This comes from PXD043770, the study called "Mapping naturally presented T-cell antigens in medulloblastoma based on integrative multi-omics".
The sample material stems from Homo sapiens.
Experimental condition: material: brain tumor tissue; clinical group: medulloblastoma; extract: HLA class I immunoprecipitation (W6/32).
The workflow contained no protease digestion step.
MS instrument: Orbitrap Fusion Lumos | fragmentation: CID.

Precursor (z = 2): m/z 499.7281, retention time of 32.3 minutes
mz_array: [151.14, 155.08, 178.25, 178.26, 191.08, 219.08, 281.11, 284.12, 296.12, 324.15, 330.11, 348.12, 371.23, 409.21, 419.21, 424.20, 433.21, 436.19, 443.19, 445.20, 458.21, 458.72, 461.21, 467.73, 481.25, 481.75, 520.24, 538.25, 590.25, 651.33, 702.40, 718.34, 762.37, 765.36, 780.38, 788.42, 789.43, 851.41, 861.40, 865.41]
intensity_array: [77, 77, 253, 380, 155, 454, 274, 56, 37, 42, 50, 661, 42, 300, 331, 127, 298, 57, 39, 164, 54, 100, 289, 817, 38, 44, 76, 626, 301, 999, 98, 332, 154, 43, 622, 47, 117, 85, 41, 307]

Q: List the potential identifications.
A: M(+15.99)AEIEKFD
Conf.: 99%
Competing matches: none found

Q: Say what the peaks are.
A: b2-CH4SO (155.08) | a2 (191.08) | b2 (219.08) | y2 (281.11) | b3-CH4SO (284.12) | b3-H2O (330.11) | b3 (348.12) | int IEK (371.23) | y3 (409.21) | b7-H2O(2+) (424.20) | b7(2+) (433.21) | b4-H2O (443.19) | b4 (461.21) | parent-CH4SO(2+) (467.73) | y4-H2O (520.24) | y4 (538.25) | b5 (590.25) | y5 (651.33) | b6 (718.34) | y6-H2O (762.37) | y6 (780.38) | y7 (851.41) | b7 (865.41)

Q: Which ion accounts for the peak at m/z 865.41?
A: m/z: 865.41 | Ion: b7 | Description: the first 7 residues (MAEIEKF), charge 1+